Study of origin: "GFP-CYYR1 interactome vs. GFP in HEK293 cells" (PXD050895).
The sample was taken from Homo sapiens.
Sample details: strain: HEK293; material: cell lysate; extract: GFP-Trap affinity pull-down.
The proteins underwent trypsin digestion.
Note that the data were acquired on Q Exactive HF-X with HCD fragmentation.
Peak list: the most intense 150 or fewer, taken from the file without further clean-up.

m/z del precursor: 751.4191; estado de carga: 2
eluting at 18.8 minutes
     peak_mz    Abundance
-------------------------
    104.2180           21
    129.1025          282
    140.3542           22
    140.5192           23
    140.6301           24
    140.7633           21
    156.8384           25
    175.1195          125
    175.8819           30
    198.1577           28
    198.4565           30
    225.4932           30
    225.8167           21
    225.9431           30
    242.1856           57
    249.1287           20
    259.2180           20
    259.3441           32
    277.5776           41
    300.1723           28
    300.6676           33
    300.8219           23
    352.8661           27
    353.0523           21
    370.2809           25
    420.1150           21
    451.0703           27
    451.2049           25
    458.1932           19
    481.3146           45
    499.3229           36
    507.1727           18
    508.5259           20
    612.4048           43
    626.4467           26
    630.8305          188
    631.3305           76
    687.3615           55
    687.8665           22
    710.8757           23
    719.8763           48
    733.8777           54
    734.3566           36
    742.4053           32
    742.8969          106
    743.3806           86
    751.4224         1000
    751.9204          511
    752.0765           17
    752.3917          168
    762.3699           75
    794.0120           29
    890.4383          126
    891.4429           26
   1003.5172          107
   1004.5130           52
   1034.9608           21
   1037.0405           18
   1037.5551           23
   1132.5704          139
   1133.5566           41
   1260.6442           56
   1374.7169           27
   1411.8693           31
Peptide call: KLKEIQTTQQER
Assignment confidence: 0.99
Elemental formula: C63H112N20O22
Calculated monoisotopic mass: 1500.8260 Da
Error: -1.6 ppm
Share of listed intensity explained: 64%
Bond coverage: 7 of 11
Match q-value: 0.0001
Protein match: Mitotic checkpoint serine/threonine-protein kinase BUB1 beta (BUB1B, O60566)
Protein positions: 452-463
Observed mass: 1500.824 Da
Stretches of unproven order: T7-E11
Identified fragments:
y1 175.1195
y6 762.3699
y7 890.4383
y8 1003.5172
y9 1132.5704
y10 1260.6442
y10²⁺ 630.8305
y11²⁺ 687.3615
b2 242.1856
b3 370.2809
b4 499.3229
b5 612.4048
b4-H2O 481.3146
p-H2O²⁺ 742.4053
p-NH3²⁺ 742.8969
p²⁺ 751.4224
y10²⁺ M+1 631.3305
y11²⁺ M+1 687.8665
p²⁺ M+1 751.9204
y7 M+1 891.4429
y8 M+1 1004.5130